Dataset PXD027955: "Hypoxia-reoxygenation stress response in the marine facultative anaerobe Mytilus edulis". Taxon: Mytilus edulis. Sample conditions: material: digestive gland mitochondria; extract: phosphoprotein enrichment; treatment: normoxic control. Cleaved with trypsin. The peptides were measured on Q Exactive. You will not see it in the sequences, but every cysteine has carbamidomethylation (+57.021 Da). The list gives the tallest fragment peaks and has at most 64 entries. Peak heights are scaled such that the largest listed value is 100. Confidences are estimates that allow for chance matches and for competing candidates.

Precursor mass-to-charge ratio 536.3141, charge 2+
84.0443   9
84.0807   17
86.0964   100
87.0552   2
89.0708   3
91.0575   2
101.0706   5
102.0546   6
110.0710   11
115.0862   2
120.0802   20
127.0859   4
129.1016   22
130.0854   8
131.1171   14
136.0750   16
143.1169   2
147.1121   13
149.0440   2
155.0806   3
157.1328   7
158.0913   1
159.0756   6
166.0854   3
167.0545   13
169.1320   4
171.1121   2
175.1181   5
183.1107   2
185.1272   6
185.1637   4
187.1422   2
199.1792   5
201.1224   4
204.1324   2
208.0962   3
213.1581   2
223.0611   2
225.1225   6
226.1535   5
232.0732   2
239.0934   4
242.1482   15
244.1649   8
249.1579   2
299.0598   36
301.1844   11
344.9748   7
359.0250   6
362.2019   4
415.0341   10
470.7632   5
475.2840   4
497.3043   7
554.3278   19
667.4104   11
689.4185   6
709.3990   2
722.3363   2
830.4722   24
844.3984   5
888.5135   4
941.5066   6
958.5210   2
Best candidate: IQYIGPVGPK
Est. probability: 99%
Explained intensity: 58% | Protein: ADPGK (MEDL_23858, A0A8S3RU46) | Residues: 156-165 | Taxon: Mytilus edulis | Observed mass: 1070.614 Da | Order taken from the database: P6-V7
Labelled peaks:
86.10  imm L/I
830.47  y8+
129.10  y1-H2O+
554.33  y6+
84.08  imm K-NH3
136.08  imm Y
242.15  b2+
147.11  y1+
667.41  y7+
301.18  y3+
84.04  imm Q-NH3
244.16  y2+
130.09  y1-NH3+
497.30  y5+
225.12  b2-NH3+
941.51  y9-NH3+
101.07  imm Q
226.15  y2-H2O+
127.09  internal-GP-CO
155.08  internal-GP
171.11  internal-IG
958.52  y9+
249.16  y5++
143.12  internal-IG-CO